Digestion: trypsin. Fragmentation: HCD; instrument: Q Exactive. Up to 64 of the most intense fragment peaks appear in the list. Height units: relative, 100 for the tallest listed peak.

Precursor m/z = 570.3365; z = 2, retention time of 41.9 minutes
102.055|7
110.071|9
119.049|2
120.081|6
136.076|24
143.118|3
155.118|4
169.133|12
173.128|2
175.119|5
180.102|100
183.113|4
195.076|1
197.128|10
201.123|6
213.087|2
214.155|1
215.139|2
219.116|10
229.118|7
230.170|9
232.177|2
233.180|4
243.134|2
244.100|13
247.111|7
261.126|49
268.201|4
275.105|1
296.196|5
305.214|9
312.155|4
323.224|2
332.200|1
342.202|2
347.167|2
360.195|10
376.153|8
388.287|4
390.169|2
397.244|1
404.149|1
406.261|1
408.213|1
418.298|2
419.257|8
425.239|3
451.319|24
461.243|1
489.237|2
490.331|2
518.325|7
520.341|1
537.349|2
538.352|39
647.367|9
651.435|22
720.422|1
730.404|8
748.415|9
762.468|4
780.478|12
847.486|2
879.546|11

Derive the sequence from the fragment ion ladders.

At charge 2+, a precursor m/z of 570.3365 gives a neutral mass of 1138.658 Da.

Beginning at water plus a proton (19.018), read the y ions from the C-terminus:
y1 451.319: +432.301 = K(+304.21)
y2 538.352: +87.033 = S
y3 651.435: +113.083 = L/I
y4 780.478: +129.043 = E
y5 879.546: +99.068 = V
MH+ exceeds the last y ion by 260.12, corresponding to a mass that would fit L/I + M(+15.99), or P + Y

From a start of one proton (1.007), the b ions read from the N-terminal end:
b2 261.126: +260.119 = a mass that would fit L/I + M(+15.99), or P + Y
b3 360.195: +99.069 = V
b4 489.237: +129.042 = E
Delta (MH+ - H2O - last b): 632.42 = a gap of unknown composition

Combined: [gap 260.119]VELSK[TMTpro]. These steps give only the mass of each gap. Any L could be I.

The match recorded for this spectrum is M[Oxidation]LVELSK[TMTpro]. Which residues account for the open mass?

- M[Oxidation]L: calculated 260.119, observed 260.119
Its calculated mass is 1138.659 Da, and the precursor gives 1138.658.

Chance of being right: 0.99
Interpreted peaks:
Imm-E 102.06
b2-CH4SO 197.13
b2 261.13
b3-CH4SO 296.20
intact tag 305.21
a3 332.20
internal-LVE 342.20
b3 360.20
b4-CH4SO 425.24
y1 451.32
a4 461.24
b4 489.24
y2-H2O 520.34
y2 538.35
y3 651.44
y4-H2O 762.47
y4 780.48
y5 879.55